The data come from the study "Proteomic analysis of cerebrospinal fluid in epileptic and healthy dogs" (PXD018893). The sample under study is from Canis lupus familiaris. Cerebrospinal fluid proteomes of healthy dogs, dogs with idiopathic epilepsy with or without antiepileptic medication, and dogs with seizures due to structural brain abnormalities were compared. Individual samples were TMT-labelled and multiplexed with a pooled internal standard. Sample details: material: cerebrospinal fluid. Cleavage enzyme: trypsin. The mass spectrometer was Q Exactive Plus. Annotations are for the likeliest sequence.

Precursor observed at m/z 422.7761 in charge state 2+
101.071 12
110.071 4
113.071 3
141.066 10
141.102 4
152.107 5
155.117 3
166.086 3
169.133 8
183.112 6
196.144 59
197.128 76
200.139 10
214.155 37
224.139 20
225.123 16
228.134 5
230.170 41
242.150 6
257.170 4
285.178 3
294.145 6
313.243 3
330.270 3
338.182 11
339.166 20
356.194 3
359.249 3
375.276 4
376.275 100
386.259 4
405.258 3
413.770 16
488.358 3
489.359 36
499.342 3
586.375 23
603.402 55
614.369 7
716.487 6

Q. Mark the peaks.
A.
ion	m/z
y1+ +K(tmt)	376.28
y2+ +L	489.36
y4+ +GG	603.40
y5+ +L	716.49
b3+ +AGL	242.15
b5+ +GG	356.19
y1-NH3+	359.25
y4-NH3+	586.38
b3-H2O+	224.14
b5-H2O+	338.18
a2+	101.07
a3+	214.16
p-H2O++	413.77
internal-GLG	228.13
whole tag	230.17

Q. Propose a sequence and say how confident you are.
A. AGLGGLK(tmt)
Conf.: fairly confident, 90%

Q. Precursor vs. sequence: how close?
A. m/z (calc) = 422.7763; error = -0.5 ppm.

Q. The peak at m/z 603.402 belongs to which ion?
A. m/z 603.402 is assigned as y4+, that is, the last 4 residues (GGLK), charge 1+.

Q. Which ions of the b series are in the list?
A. b3 and b5.